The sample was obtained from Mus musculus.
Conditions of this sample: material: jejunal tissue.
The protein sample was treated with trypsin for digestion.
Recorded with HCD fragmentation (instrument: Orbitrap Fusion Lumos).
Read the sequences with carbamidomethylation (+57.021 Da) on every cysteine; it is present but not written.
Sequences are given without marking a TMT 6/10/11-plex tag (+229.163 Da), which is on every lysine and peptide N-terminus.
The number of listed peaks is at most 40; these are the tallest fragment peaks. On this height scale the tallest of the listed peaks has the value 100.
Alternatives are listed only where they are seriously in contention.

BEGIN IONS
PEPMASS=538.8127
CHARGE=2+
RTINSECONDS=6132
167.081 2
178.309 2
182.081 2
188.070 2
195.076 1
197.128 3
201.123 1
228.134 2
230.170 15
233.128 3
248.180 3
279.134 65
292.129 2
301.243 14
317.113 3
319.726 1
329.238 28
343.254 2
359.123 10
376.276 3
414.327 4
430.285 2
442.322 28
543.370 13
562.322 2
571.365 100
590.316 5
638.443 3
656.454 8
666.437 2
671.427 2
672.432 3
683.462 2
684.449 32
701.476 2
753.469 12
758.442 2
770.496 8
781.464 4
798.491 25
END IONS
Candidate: VIEINPY (0.98)
Modifications: only the fixed ones | Formula: C48[13C]4H82N9[15N]O14 | Monoisotopic mass: 1075.6117 Da | Precursor error: -0.7 ppm | Bond coverage: 6 of 6 | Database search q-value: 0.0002 | Neutral mass: 1075.611 Da | Cleavage: one end was not made by the enzyme | Stretches of unproven order: none
Assigned peaks:
m/z 182.081: y1
m/z 228.134: int(IN)
m/z 230.170: tag ion
m/z 279.134: y2
m/z 301.243: a1
m/z 329.238: b1
m/z 414.327: a2
m/z 442.322: b2
m/z 543.370: a3
m/z 571.365: b3
m/z 656.454: a4
m/z 666.437: b4-H2O
m/z 684.449: b4
m/z 770.496: a5
m/z 781.464: b5-NH3
m/z 798.491: b5